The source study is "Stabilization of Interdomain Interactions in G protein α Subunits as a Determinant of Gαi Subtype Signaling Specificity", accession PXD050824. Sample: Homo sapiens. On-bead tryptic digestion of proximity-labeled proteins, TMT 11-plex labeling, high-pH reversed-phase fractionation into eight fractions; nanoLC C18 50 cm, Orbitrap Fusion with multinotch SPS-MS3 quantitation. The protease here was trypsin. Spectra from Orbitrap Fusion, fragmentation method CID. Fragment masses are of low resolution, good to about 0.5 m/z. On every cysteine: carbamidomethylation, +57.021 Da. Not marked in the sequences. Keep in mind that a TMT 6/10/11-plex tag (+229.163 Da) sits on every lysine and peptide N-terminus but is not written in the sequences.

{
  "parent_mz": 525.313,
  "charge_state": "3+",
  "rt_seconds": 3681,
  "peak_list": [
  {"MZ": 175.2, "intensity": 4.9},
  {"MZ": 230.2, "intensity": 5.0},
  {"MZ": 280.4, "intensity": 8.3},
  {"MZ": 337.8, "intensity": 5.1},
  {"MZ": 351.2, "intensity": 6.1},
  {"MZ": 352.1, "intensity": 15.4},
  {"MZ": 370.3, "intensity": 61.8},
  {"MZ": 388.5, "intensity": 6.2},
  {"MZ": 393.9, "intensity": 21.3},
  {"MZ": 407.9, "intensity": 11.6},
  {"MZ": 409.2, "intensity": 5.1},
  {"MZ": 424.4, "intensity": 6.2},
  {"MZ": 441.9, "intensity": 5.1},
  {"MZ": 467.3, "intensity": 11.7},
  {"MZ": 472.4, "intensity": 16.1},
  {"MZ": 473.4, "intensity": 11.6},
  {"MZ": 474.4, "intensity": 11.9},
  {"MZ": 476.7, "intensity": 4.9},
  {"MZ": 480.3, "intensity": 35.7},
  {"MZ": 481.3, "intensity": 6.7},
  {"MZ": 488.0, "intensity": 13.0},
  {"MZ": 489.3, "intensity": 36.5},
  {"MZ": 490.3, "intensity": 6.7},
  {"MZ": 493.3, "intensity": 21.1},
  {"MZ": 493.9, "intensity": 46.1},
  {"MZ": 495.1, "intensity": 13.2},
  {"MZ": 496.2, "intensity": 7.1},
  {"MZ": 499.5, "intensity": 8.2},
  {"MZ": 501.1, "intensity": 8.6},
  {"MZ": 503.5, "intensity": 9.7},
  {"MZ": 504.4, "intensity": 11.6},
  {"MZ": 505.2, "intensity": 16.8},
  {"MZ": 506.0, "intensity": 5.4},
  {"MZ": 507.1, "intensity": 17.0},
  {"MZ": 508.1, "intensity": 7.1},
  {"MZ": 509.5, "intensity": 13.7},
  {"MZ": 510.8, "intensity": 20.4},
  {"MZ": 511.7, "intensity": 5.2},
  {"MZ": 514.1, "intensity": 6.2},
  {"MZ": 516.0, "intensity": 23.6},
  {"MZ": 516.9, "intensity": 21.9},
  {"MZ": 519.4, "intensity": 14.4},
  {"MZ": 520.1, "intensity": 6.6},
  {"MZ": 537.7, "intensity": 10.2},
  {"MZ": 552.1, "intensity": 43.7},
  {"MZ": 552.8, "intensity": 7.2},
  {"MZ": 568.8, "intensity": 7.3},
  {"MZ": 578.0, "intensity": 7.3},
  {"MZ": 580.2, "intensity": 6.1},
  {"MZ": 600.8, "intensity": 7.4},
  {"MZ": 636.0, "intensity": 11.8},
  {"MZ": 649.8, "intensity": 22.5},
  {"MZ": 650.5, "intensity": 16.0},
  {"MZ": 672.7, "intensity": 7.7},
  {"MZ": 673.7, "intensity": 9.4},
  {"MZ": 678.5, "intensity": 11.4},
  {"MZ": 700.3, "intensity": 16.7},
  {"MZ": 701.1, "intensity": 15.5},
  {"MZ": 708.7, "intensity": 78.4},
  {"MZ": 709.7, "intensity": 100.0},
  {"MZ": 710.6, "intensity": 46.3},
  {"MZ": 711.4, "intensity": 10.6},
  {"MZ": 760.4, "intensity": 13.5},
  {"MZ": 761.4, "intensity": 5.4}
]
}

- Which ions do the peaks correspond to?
  175.2 = y1, 351.2 = b2++, 407.9 = b3++, 472.4 = y4, 488.0 = b4++, 493.9 = y8++, 519.4 = precursor-H2O+++, 552.1 = b5++, 649.8 = b7++, 700.3 = b8++, 760.4 = y6, 761.4 = y6 iso1

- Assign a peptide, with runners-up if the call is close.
  1. KNICQPVTR (99%)

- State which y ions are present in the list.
  y1, y4, y6 and y8.

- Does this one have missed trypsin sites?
  1 in total, after K1.

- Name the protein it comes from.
  Schlafen family member 5 (SLFN5, Q08AF3), residues 624 to 632.

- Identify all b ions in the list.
  b2, b3, b4, b5, b7 and b8.